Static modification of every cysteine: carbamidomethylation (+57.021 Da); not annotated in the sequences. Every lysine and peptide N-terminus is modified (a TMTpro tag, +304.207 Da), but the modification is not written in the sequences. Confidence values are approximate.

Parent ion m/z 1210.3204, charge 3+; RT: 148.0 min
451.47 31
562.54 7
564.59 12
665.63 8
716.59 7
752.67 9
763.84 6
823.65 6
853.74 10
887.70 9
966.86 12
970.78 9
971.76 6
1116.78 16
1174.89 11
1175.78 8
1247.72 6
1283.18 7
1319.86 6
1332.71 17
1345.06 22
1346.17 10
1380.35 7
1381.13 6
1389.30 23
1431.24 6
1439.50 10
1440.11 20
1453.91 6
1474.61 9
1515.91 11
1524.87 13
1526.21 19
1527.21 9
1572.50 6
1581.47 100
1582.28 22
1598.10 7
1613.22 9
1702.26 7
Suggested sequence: QEPVESSLGLSNGVSDLSPEYAVLTSTIK [probable]
Calculated monoisotopic mass: 3627.9380 Da | Precursor mass error: +0.4 ppm | Protein: Interferon regulatory factor 2 (IRF2, P14316) | Protein positions: 138-166 | Organism: Homo sapiens | Order taken from the database: Q1-E2, P3-E5, S6-L8, G9-L10, N12-V14, S15-L17, P19-V23
Peak annotations:
m/z 451.47: y1
m/z 562.54: b2
m/z 564.59: y2
m/z 665.63: y3
m/z 716.59: b11²⁺
m/z 752.67: y4
m/z 763.84: y11²⁺
m/z 853.74: y5
m/z 887.70: b5
m/z 966.86: y6
m/z 1174.89: b8
m/z 1175.78: b8 iso1
m/z 1345.06: b10
m/z 1346.17: b10 iso1
m/z 1439.50: b25²⁺
m/z 1526.21: y11 or y27-NH3²⁺
m/z 1613.22: y12
m/z 1702.26: b14

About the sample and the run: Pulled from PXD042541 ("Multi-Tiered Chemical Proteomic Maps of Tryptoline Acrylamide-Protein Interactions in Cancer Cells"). Source organism: Homo sapiens. Human cancer cells treated with alkynylated stereoprobes; labelled proteins enriched and analysed by multiplexed chemoproteomic LC-MS/MS on Orbitrap Fusion/Eclipse. Recorded for this sample: strain: Ramos; material: cells. For digestion, trypsin was used. Acquired with CID fragmentation. Fragment m/z values are accurate only to about 0.5.